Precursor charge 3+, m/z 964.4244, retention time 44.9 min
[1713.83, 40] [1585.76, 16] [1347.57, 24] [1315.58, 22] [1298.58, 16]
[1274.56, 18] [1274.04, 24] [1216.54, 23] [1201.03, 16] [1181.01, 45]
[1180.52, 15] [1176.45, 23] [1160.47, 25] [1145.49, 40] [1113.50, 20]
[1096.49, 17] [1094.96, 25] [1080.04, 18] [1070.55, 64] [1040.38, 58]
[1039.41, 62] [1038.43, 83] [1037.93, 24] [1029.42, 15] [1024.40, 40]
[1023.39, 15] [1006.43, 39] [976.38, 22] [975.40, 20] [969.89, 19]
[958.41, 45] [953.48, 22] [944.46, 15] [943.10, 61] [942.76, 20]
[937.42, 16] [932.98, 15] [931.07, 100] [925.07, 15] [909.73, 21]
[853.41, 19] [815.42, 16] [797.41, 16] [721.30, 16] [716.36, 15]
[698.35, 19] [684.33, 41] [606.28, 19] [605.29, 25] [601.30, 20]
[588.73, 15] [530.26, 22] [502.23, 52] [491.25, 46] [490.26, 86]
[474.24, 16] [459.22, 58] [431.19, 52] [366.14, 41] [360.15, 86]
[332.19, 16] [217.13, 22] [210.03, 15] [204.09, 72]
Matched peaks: 332.19 [y3], 490.26 [y5], 605.29 [y6], 1039.41 [y10], 1176.45 [y11], 588.73 [y11++], 969.89 [y19++], 1038.43 [y20++], 1094.96 [y21++], 1145.49 [y22++], 1181.01 [y23++], 1216.54 [y24++], 1274.04 [y25++], 1347.57 [y26++], 931.07 [y27+++], 459.22 [b4], 530.26 [b5], 601.30 [b6], 815.42 [b8], 1585.76 [b16], 1201.03 [b23++], 975.40 [y10-CH4SO], 1029.42 [y20-H2O++], 1315.58 [y26-CH4SO++], 684.33 [b7-H2O], 797.41 [b8-H2O], 942.76 [parent-CH4SO+++], 958.41 [parent-NH3+++], 360.15 [int(PFD)], 431.19 [int(PFDA)], 943.10 [parent-CH4SO+++ isotope]
Plausible peptides:
1. VPFDAATLHTSTAMAAQ(deam)HGM(ox)DDDGTGQK isolated at M+1 [90%]
Modifications: deamidation on Q17 and oxidation on M20
Calculated monoisotopic mass: 2889.2545 Da
Bond coverage: 15 of 27
Species: Homo sapiens
Precursor neutral mass: 2890.251 Da (M+1 peak)
Order not shown by the fragments: T10-A16, G19-D22, G24-T25, G26-K28

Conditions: The sample under study is from Homo sapiens. Plasma proteomics of biologic-naive axial spondyloarthritis patients before and during treatment with the TNF inhibitor adalimumab, sampled at baseline, day 3-5, week 2 and week 14. Patients were classified as responders or non-responders by ASAS20 at week 14 to find markers of treatment effect and response. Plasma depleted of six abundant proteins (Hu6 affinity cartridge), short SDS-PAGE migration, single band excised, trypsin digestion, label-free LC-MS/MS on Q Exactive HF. Cleavage enzyme: trypsin. The instrument was Q Exactive HF.